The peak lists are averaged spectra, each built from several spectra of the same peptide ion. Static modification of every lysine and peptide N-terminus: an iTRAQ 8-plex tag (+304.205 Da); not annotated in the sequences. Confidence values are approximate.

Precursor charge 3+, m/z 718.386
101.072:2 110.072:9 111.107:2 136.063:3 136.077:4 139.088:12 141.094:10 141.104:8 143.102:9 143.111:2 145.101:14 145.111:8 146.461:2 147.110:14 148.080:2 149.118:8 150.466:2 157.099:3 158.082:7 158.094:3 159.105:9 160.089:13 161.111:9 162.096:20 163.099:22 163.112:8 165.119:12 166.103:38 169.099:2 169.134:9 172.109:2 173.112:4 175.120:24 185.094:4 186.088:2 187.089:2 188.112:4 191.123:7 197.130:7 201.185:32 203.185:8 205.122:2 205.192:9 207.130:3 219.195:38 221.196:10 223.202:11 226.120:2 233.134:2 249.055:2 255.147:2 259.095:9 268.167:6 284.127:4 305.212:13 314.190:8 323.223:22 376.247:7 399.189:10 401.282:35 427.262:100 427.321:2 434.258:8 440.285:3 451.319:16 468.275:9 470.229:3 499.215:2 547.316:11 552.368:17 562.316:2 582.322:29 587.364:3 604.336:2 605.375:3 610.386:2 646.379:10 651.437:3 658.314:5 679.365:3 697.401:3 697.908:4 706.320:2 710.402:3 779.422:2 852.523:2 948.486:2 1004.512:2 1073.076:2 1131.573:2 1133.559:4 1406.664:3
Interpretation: YNPPNGGPADTNVTK (fairly confident)
PTMs: only the fixed ones
Formula: C80[13C]14H149N25[15N]2O30
Share of listed intensity explained: 12%
Bonds covered: 7 of 14
Protein: Phosphoglucomutase (pgm, P36938)
Organism: Escherichia coli
Residues whose order the peaks leave open: P4-G7, P8-N12
Identified fragments: 136.077 immonium Y, 305.212 cleaved tag, 440.285 a1, 451.319 y1, 468.275 b1, 552.368 y2, 582.322 b2, 651.437 y3, 679.365 b3, 1004.512 b7

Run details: Sampled organism(s): Escherichia coli. Ions fragmented via HCD.